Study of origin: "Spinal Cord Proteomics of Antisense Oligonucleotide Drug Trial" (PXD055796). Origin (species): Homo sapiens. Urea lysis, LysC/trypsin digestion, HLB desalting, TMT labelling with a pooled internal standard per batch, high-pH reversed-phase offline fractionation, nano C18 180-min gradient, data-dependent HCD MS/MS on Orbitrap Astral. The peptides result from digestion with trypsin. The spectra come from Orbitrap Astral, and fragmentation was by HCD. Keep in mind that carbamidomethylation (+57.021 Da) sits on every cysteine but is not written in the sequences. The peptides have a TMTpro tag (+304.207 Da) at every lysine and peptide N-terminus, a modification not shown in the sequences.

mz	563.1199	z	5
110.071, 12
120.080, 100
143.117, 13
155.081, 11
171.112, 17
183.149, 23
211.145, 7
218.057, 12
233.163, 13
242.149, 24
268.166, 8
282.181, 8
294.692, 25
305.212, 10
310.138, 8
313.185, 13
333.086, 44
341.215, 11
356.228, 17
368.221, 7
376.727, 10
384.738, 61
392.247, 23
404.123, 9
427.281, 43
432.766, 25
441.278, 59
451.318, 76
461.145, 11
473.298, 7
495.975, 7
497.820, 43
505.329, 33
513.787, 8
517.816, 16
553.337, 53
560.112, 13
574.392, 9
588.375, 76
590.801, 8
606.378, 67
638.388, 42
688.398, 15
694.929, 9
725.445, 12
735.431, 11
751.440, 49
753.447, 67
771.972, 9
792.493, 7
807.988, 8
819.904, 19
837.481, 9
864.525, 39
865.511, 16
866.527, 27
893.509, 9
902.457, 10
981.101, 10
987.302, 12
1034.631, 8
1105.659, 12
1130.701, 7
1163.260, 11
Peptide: SITFLCGDAGPLAVAAVLYHK
Certainty: secure, 99%
Competing matches: none found
Molecular formula: C117[13C]14H209N27[15N]4O34S
Precursor mass error: -0.7 ppm
Explained intensity: 70%
Bonds covered: 16 of 20
From protein: Glutathione S-transferase LANCL1 (LANCL1, O43813)
Position in protein: 103-123
Organism: Homo sapiens
Precursor neutral mass: 2810.563 Da
Order not fixed by the main ion series: G7-A9, A13-V14, A16-V17
Fragment annotation: imm(H) (110.071), imm(F) (120.080), int(AV-CO) (143.117), int(GP) (155.081), int(AV) (171.112), int(PL-CO) (183.149), int(PL) (211.145), int(CG) (218.057), int(AVA) (242.149), int(GPL) (268.166), int(PLA) (282.181), y2²⁺ (294.692), whole tag (305.212), int(AVAA) (313.185), int(CGD) (333.086), int(VAAV) (341.215), b1 (392.247), int(CGDA) (404.123), y4²⁺ (432.766), y1 (451.318), y11³⁺ (495.975), b2 (505.329), y6²⁺ (517.816), y7²⁺ (553.337), y2 (588.375), b3 (606.378), y9²⁺ (638.388), y10²⁺ (694.929), a4 (725.445), b4-H2O (735.431), y3 (751.440), b4 (753.447), y12²⁺ (771.972), y4 (864.525), b5 (866.527), y15²⁺ (893.509), y6 (1034.631), y7 (1105.659)